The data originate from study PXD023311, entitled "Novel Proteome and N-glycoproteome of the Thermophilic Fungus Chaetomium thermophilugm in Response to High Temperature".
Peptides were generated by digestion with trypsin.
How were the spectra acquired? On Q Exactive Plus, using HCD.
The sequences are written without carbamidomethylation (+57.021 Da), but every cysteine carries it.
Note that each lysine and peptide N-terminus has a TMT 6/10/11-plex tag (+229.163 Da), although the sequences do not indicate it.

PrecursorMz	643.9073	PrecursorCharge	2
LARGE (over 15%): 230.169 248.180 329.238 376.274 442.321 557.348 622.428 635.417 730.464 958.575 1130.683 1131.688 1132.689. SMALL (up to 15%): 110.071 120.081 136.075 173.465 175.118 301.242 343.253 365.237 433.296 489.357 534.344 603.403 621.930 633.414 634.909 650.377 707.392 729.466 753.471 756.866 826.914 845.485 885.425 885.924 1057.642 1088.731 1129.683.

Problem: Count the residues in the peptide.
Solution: Residue count: 8.

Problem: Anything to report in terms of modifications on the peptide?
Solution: No, nothing to report.

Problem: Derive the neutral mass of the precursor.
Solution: 1285.800 Da, obtained as 2 × (m/z − 1.00728).

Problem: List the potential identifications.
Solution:
* VLDPVTGK: 99%

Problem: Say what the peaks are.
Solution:
ion	m/z
y1 +K	376.274
y2 +G	433.296
y3 +T	534.344
y4 +V	633.414
y5 +P	730.464
y6 +D	845.485
y7 +L	958.575
b1 +V	329.238
b2 +L	442.321
b3 +D	557.348
b5 +PV	753.471
a1	301.242
tag ion	230.169

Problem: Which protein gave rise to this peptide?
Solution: CNH domain-containing protein (CTHT_0004950, G0RY05, Chaetomium thermophilum), residues 591 to 598.

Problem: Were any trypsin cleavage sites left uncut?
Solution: Missed sites: 0.